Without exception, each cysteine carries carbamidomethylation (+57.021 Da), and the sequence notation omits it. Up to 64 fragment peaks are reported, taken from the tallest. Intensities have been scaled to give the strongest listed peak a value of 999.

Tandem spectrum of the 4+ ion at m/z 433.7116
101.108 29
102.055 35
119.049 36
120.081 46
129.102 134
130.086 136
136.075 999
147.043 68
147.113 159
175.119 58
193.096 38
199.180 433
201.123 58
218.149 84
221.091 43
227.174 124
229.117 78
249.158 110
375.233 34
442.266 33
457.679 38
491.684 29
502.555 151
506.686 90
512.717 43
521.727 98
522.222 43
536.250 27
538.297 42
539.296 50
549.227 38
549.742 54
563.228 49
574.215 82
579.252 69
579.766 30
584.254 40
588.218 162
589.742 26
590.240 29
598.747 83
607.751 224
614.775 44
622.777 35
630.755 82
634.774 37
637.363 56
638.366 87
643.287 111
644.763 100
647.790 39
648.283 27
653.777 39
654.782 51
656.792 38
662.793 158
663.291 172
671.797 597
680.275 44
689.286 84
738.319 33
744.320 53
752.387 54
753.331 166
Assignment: IIYGGSVNAANSSELAK plus a calcium ion in place of two protons (+37.947 Da), site not determined (tentative, 40%)
Observed mass: 1730.817 Da
Fragment matches: 101.108 [K immonium], 129.102 [y1-H2O], 130.086 [y1-NH3], 136.075 [Y immonium], 147.113 [y1], 193.096 [int(YG-CO)], 199.180 [a2], 201.123 [y2-NH3], 218.149 [y2], 221.091 [int(YG)], 227.174 [b2], 512.717 [y10-H2O++], 521.727 [y10++], 614.775 [y12++], 634.774 [y13-NH3++], 643.287 [y13++], 662.793 [y14-H2O++], 663.291 [y14-NH3++], 671.797 [y14++], 744.320 [y15-H2O++], 753.331 [y15++]

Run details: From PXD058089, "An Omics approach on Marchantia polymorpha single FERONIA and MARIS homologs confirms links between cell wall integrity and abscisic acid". Taxon: Marchantia polymorpha. Recorded for this sample: run type: fraction series; material: thallus with rhizoids; pooled conditions: Tak-1, Tak-2, Mpfer-1, Mpmri-1; extract: strong cation exchange fractionation; fraction: SCX fraction 5. Proteolytic enzyme: trypsin. MS/MS on Q Exactive Plus, fragmentation by HCD.